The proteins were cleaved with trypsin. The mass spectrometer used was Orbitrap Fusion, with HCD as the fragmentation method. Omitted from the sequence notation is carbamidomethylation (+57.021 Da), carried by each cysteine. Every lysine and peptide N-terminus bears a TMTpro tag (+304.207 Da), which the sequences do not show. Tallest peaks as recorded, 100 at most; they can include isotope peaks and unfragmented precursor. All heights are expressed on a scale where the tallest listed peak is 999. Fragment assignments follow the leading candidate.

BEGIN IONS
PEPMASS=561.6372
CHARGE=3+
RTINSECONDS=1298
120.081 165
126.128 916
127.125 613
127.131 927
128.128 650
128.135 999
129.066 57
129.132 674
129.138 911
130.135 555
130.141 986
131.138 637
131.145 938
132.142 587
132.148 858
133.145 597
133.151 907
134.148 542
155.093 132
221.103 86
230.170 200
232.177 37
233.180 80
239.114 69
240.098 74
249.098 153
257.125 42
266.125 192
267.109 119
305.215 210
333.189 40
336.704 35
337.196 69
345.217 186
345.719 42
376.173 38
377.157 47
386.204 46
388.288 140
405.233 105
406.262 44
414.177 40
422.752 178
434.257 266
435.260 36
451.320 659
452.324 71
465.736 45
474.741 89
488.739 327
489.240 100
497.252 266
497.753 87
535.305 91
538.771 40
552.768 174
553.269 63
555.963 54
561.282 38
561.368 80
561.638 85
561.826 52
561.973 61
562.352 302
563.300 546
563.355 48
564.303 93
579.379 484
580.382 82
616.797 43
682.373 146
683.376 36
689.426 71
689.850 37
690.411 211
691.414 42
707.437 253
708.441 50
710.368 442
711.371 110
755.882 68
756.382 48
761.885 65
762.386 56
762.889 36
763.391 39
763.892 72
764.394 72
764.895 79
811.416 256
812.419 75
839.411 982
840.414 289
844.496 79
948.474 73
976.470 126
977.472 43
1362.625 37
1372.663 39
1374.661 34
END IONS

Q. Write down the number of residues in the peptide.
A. 8 residues in total.

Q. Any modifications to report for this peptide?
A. No.

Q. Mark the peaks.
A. y1 +K at 451.320 | y2 +Q at 579.379 | y3 +Q at 707.437 | y4 +H at 844.496 | y4²⁺ at 422.752 | b1 +E at 434.257 | b2 +E at 563.300 | b3 +F at 710.368 | b4 +E at 839.411 | b5 +H at 976.470 | b5²⁺ at 488.739 | b6²⁺ +Q at 552.768 | b7²⁺ +Q at 616.797 | y2-H2O at 561.368 | y3-H2O at 689.426 | y3-NH3 at 690.411 | a1 at 406.262 | a2 at 535.305 | a3 at 682.373 | a4 at 811.416 | a5 at 948.474 | prec-NH3³⁺ at 555.963 | prec³⁺ at 561.638 | int(EH-CO) at 239.114 | int(EH-H2O) at 249.098 | int(QQ) at 257.125 | int(HQ) at 266.125 | int(EH) at 267.109 | int(FEH) at 414.177 | Imm-F at 120.081 | whole tag at 305.215 | tag reporter at 126.128 | tag reporter at 127.125 | tag reporter at 127.131 | tag reporter at 128.128 | tag reporter at 128.135 | tag reporter at 129.132 | tag reporter at 129.138 | tag reporter at 130.135 | tag reporter at 130.141 | tag reporter at 131.138 | tag reporter at 131.145 | tag reporter at 132.142 | tag reporter at 132.148 | tag reporter at 133.145 | tag reporter at 133.151 | tag reporter at 134.148 | b1 M+1 at 435.260 | y1 M+1 at 452.324 | b5²⁺ M+1 at 489.240 | b6²⁺ M+1 at 553.269 | prec³⁺ M+1 at 561.973 | b2 M+1 at 564.303 | y2 M+1 at 580.382 | a3 M+1 at 683.376 | y3-NH3 M+1 at 691.414 | y3 M+1 at 708.441 | b3 M+1 at 711.371 | a4 M+1 at 812.419 | b4 M+1 at 840.414 | b5 M+1 at 977.472

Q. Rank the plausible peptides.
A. {"EEFEHQQK": "confident"}

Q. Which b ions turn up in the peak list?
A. b1, b2, b3, b4, b5, b6 and b7.

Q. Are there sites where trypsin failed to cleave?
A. Missed sites: 0.

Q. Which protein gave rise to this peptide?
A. Heat shock cognate 71 kDa protein (Hspa8, P63018), residues 590 to 597 (shared; other genes: 4).

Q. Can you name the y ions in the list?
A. y1, y2, y3 and y4.